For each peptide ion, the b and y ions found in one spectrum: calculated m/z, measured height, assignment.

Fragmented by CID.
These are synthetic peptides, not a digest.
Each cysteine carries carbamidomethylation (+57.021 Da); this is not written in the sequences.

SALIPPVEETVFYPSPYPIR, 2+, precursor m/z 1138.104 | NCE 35
385.245;2 = b4 | 385.256;2 = y3 | 482.297;1 = b5 | 548.319;1 = y4 |
619.832;1 = y10(2+) | 645.372;1 = y5 | 670.356;1 = y11(2+) | 678.419;1 = b7 |
732.404;1 = y6 | 734.877;1 = y12(2+) | 799.398;1 = y13(2+) | 807.461;1 = b8 |
829.457;7 = y7 | 897.459;1 = y15(2+) | 936.504;1 = b9 | 945.985;100 = y16(2+) |
992.520;5 = y8 | 1002.527;3 = y17(2+) | 1037.551;1 = b10 | 1094.588;1 = y19(2+) |
1139.588;1 = y9 | 1238.657;1 = y10 | 1283.688;2 = b12 | 1339.704;1 = y11 |
1446.751;3 = b13 | 1468.747;1 = y12 | 1543.804;1 = b14 | 1597.790;1 = y13 |
1630.836;1 = b15 | 1727.889;1 = b16 | 1793.911;1 = y15 | 1890.952;10 = b17 |
1890.964;10 = y16 | 1988.005;1 = b18

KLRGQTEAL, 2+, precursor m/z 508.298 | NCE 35
203.139;7 = y2 | 228.158;1 = b4(2+) | 242.186;1 = b2 | 292.187;1 = b5(2+) |
332.182;1 = y3 | 342.711;4 = b6(2+) | 387.709;1 = y7(2+) | 398.287;14 = b3 |
407.233;42 = b7(2+) | 442.751;100 = b8(2+) | 455.309;3 = b4 | 561.288;1 = y5 |
583.367;8 = b5 | 618.309;1 = y6 | 684.415;3 = b6 | 774.410;5 = y7 |
813.458;13 = b7 | 884.495;5 = b8 | 887.495;8 = y8

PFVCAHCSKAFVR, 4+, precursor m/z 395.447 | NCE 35
175.119;7 = y1 | 207.467;1 = y5(3+) | 211.132;3 = y3(2+) | 245.128;14 = b2 |
246.650;10 = y4(2+) | 274.187;18 = y2 | 335.508;9 = y8(3+) | 344.197;2 = b3 |
354.214;4 = y6(2+) | 356.665;11 = b6(2+) | 359.187;4 = y9(3+) | 363.165;10 = b9(3+) |
386.844;17 = b10(3+) | 412.531;8 = y10(3+) | 421.256;25 = y3 | 434.229;25 = y7(2+) |
435.867;6 = b11(3+) | 436.681;3 = b7(2+) | 445.553;83 = y11(3+) | 468.890;2 = b12(3+) |
480.197;11 = b8(2+) | 492.293;19 = y4 | 494.576;100 = y12(3+) | 502.758;17 = y8(2+) |
504.228;2 = b4 | 538.277;29 = y9(2+) | 544.244;21 = b9(2+) | 575.265;2 = b5 |
579.763;2 = b10(2+) | 618.292;67 = y10(2+) | 620.388;1 = y5 | 667.826;5 = y11(2+) |
707.420;1 = y6 | 712.324;2 = b6 | 867.451;2 = y7 | 872.354;1 = b7 |
959.386;1 = b8 | 1004.509;1 = y8

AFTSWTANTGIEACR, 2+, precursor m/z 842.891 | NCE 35
320.160;2 = b3 | 335.150;16 = y2 | 406.187;27 = y3 | 407.193;6 = b4 |
496.235;4 = y9(2+) | 535.229;86 = y4 | 546.759;5 = y10(2+) | 593.272;11 = b5 |
639.798;10 = y11(2+) | 648.313;21 = y5 | 683.314;25 = y12(2+) | 694.320;19 = b6 |
705.335;67 = y6 | 733.838;23 = y13(2+) | 765.357;14 = b7 | 806.383;54 = y7 |
807.372;19 = y14(2+) | 879.400;14 = b8 | 920.425;59 = y8 | 980.447;29 = b9 |
991.463;77 = y9 | 1037.469;8 = b10 | 1092.510;100 = y10 | 1150.553;24 = b11 |
1278.590;16 = y11 | 1279.595;31 = b12 | 1350.632;12 = b13 | 1365.622;9 = y12 |
1466.669;1 = y13 | 1510.663;8 = b14

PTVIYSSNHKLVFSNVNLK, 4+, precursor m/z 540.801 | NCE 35
199.108;15 = b2 | 237.158;1 = y4(2+) | 260.197;4 = y2 | 294.179;3 = y5(2+) |
298.176;13 = b3 | 337.695;5 = y6(2+) | 374.240;15 = y3 | 376.533;14 = b10(3+) |
411.229;43 = y7(2+) | 411.260;43 = b4 | 447.250;26 = b12(3+) | 460.764;12 = y8(2+) |
473.308;34 = y4 | 496.273;37 = b13(3+) | 500.248;14 = b9(2+) | 517.306;10 = y9(2+) |
525.284;28 = b14(3+) | 529.626;27 = y14(3+) | 563.298;8 = b15(3+) | 564.296;18 = b10(2+) |
574.324;14 = b5 | 581.353;12 = y10(2+) | 583.981;35 = y15(3+) | 587.351;45 = y5 |
596.321;10 = b16(3+) | 620.838;11 = b11(2+) | 621.676;89 = y16(3+) | 634.335;17 = b17(3+) |
649.883;20 = y11(2+) | 654.698;100 = y17(3+) | 661.356;11 = b6 | 670.372;33 = b12(2+) |
672.030;14 = b18(3+) | 674.383;77 = y6 | 688.381;71 = y18(3+) | 706.904;29 = y12(2+) |
743.906;7 = b13(2+) | 748.388;2 = b7 | 750.420;22 = y13(2+) | 787.422;7 = b14(2+) |
793.936;35 = y14(2+) | 821.452;47 = y7 | 844.444;6 = b15(2+) | 862.430;2 = b8 |
875.468;58 = y15(2+) | 893.978;2 = b16(2+) | 920.520;8 = y8 | 932.010;23 = y16(2+) |
950.999;5 = b17(2+) | 981.544;2 = y17(2+) | 999.489;1 = b9 | 1033.604;4 = y9 |
1127.584;1 = b10 | 1161.699;1 = y10 | 1240.668;1 = b11 | 1298.758;1 = y11 |
1339.737;1 = b12 | 1412.801;1 = y12

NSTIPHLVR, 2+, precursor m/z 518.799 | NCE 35
175.119;2 = y1 | 202.082;6 = b2 | 262.669;1 = y4(2+) | 274.187;2 = y2 |
303.130;5 = b3 | 311.195;7 = y5(2+) | 367.737;2 = y6(2+) | 382.208;1 = b7(2+) |
387.271;2 = y3 | 416.214;5 = b4 | 418.261;5 = y7(2+) | 461.777;7 = y8(2+) |
513.267;1 = b5 | 524.330;2 = y4 | 621.383;100 = y5 | 650.326;1 = b6 |
734.467;11 = y6 | 763.410;2 = b7 | 835.515;10 = y7 | 862.478;3 = b8 |
922.547;1 = y8

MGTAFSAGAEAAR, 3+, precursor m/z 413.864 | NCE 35
159.100;2 = y3(2+) | 175.119;19 = y1 | 189.069;1 = b2 | 223.622;16 = y4(2+) |
246.156;39 = y2 | 259.140;24 = y5(2+) | 287.651;70 = y6(2+) | 290.117;2 = b3 |
317.193;85 = y3 | 323.169;23 = y7(2+) | 366.685;10 = y8(2+) | 440.220;14 = y9(2+) |
446.236;100 = y4 | 475.738;4 = y10(2+) | 508.222;6 = b5 | 517.273;30 = y5 |
554.773;3 = y12(2+) | 574.294;53 = y6 | 595.254;3 = b6 | 645.331;4 = y7 |
666.292;3 = b7 | 723.313;3 = b8 | 732.363;1 = y8 | 794.350;1 = b9 |
879.432;1 = y9 | 923.393;1 = b10 | 994.430;1 = b11

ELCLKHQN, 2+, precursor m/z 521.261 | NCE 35
243.134;26 = b2 | 261.119;16 = y2 | 263.640;1 = y4(2+) | 320.182;2 = y5(2+) |
322.675;1 = b5(2+) | 391.205;18 = b6(2+) | 398.178;26 = y3 | 400.198;63 = y6(2+) |
403.165;20 = b3 | 455.234;100 = b7(2+) | 456.740;34 = y7(2+) | 526.273;7 = y4 |
639.357;27 = y5 | 644.344;4 = b5 | 781.403;7 = b6 | 799.388;34 = y6 |
909.461;3 = b7 | 912.472;2 = y7

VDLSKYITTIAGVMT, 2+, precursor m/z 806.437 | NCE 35
251.106;16 = y2 | 328.187;1 = b3 | 350.174;1 = y3 | 407.196;5 = y4 |
410.234;1 = b7(2+) | 415.219;2 = b4 | 478.233;17 = y5 | 511.282;1 = b9(2+) |
543.314;17 = b5 | 567.824;2 = b10(2+) | 591.317;15 = y6 | 599.331;2 = y11(2+) |
603.342;5 = b11(2+) | 631.853;26 = b12(2+) | 642.847;2 = y12(2+) | 681.387;100 = b13(2+) |
692.365;11 = y7 | 699.389;6 = y13(2+) | 706.377;9 = b6 | 746.908;23 = b14(2+) |
756.903;2 = y14(2+) | 793.412;17 = y8 | 819.461;48 = b7 | 906.496;4 = y9 |
920.509;21 = b8 | 1021.556;26 = b9 | 1069.560;5 = y10 | 1134.641;54 = b10 |
1197.655;2 = y11 | 1205.678;40 = b11 | 1262.699;19 = b12 | 1284.687;2 = y12 |
1361.767;94 = b13 | 1397.771;1 = y13 | 1492.808;1 = b14 | 1512.798;1 = y14

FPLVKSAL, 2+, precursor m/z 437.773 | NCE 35
132.102;1 = y1 | 203.139;1 = y2 | 245.128;14 = b2 | 259.171;1 = y5(2+) |
290.171;1 = y3 | 293.192;1 = b5(2+) | 315.713;5 = y6(2+) | 336.708;1 = b6(2+) |
358.213;6 = b3 | 364.239;100 = y7(2+) | 372.226;6 = b7(2+) | 418.266;8 = y4 |
457.281;3 = b4 | 517.334;16 = y5 | 585.376;2 = b5 | 630.419;42 = y6 |
672.408;1 = b6 | 727.471;10 = y7 | 743.445;4 = b7

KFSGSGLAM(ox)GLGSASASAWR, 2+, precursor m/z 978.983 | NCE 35
361.198;16 = y2 | 363.203;2 = b3 | 420.224;2 = b4 | 432.235;12 = y3 |
476.731;4 = b10(2+) | 503.259;1 = y10(2+) | 507.256;6 = b5 | 519.267;26 = y4 |
533.273;2 = b11(2+) | 564.278;1 = b6 | 590.305;24 = y5 | 605.288;4 = y12(2+) |
605.300;4 = b13(2+) | 640.806;7 = y13(2+) | 640.819;7 = b14(2+) | 677.337;73 = y6 |
677.362;73 = b7 | 684.335;2 = b15(2+) | 697.348;3 = y14(2+) | 719.853;8 = b16(2+) |
748.374;49 = y7 | 748.399;49 = b8 | 763.369;4 = b17(2+) | 769.375;3 = y16(2+) |
798.888;7 = b18(2+) | 835.406;30 = y8 | 841.402;2 = y18(2+) | 892.427;100 = y9 |
895.434;20 = b9 | 952.456;21 = b10 | 1005.511;21 = y10 | 1062.533;73 = y11 |
1065.540;23 = b11 | 1122.561;3 = b12 | 1209.568;60 = y12 | 1209.593;60 = b13 |
1280.605;63 = y13 | 1280.630;63 = b14 | 1367.662;7 = b15 | 1393.689;10 = y14 |
1438.699;13 = b16 | 1450.711;17 = y15 | 1525.732;4 = b17 | 1537.743;4 = y16 |
1594.764;11 = y17 | 1596.769;9 = b18 | 1681.796;13 = y18 | 1782.848;8 = b19 |
1828.865;5 = y19

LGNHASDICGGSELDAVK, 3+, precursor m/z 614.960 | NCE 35
211.611;1 = b4(2+) | 246.181;3 = y2 | 247.130;1 = b5(2+) | 285.156;1 = b3 |
317.218;3 = y3 | 337.690;1 = y6(2+) | 348.159;4 = b7(2+) | 381.206;2 = y7(2+) |
404.701;13 = b8(2+) | 409.716;1 = y8(2+) | 422.215;1 = b4 | 432.245;9 = y4 |
438.227;5 = y9(2+) | 484.716;62 = b9(2+) | 493.252;2 = b5 | 513.227;16 = b10(2+) |
518.242;55 = y10(2+) | 541.738;13 = b11(2+) | 545.329;15 = y5 | 574.784;13 = y11(2+) |
580.284;3 = b6 | 585.254;14 = b12(2+) | 632.298;1 = y12(2+) | 649.775;17 = b13(2+) |
674.372;18 = y6 | 675.814;6 = y13(2+) | 695.311;21 = b7 | 706.317;10 = b14(2+) |
711.332;2 = y14(2+) | 761.404;17 = y7 | 763.831;7 = b15(2+) | 779.862;1 = y15(2+) |
799.349;11 = b16(2+) | 808.395;58 = b8 | 818.425;26 = y8 | 848.883;34 = b17(2+) |
865.394;2 = y17(2+) | 875.447;100 = y9 | 968.425;10 = b9 | 1025.447;2 = b10 |
1035.478;17 = y10 | 1082.468;2 = b11 | 1148.562;1 = y11 | 1169.500;1 = b12 |
1263.589;1 = y12 | 1298.543;1 = b13 | 1350.621;1 = y13 | 1526.654;1 = b15